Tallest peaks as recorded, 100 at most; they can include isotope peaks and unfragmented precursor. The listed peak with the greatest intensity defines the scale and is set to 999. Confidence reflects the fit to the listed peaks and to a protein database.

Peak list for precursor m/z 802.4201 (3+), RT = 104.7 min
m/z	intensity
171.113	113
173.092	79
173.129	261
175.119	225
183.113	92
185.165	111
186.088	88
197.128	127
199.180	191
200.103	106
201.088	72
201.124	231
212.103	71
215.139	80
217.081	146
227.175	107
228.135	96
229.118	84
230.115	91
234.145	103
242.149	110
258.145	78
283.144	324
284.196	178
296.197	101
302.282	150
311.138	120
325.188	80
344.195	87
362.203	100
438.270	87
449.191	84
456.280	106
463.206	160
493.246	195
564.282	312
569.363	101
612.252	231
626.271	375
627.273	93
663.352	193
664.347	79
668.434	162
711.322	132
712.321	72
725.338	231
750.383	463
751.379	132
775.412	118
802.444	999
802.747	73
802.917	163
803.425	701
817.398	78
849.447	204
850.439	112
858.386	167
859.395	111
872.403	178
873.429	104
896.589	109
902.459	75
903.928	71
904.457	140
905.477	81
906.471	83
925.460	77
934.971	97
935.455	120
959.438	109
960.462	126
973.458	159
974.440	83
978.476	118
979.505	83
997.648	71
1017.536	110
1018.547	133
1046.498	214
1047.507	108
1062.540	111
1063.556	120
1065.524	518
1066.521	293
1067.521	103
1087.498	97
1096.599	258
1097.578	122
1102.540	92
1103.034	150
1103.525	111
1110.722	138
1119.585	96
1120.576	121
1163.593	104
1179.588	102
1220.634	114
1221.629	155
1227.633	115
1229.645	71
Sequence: IIGATIVGAGAGDMISEVSVAMQSK (99%)
Modified residues: none
Chemical formula: C102H177N27O35S2
Calculated mass: 2404.2342 Da
Error: +1.8 ppm
Bonds covered: 16 of 24
Source protein: Mercuric reductase A (Esi_0098_0083, D7G9I3)
Peak identities: y3-17^2 at 173.092 | internal-GAG at 186.088 | a2 at 199.180 | internal-AGA at 200.103 | internal-GAT-18 at 212.103 | b2 at 227.175 | internal-VGA at 228.135 | internal-GAT at 230.115 | y2 at 234.145 | internal-IGA at 242.149 | internal-SVA at 258.145 | b3 at 284.196 | y3-18 at 344.195 | y3 at 362.203 | b5-18 at 438.270 | b5 at 456.280 | y4 at 493.246 | y5 at 564.282 | b6 at 569.363 | y6 at 663.352 | b7 at 668.434 | y7 at 750.383 | y7 iso1 at 751.379 | y8 at 849.447 | y9 at 978.476 | y10 at 1065.524 | y10 iso1 at 1066.521 | y10 iso2 at 1067.521 | b13 at 1096.599 | b14 at 1227.633

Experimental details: Material from Ectocarpus siliculosus was analysed. Digestion of the proteins employed trypsin. Which instrument and fragmentation? Q Exactive HF-X and HCD.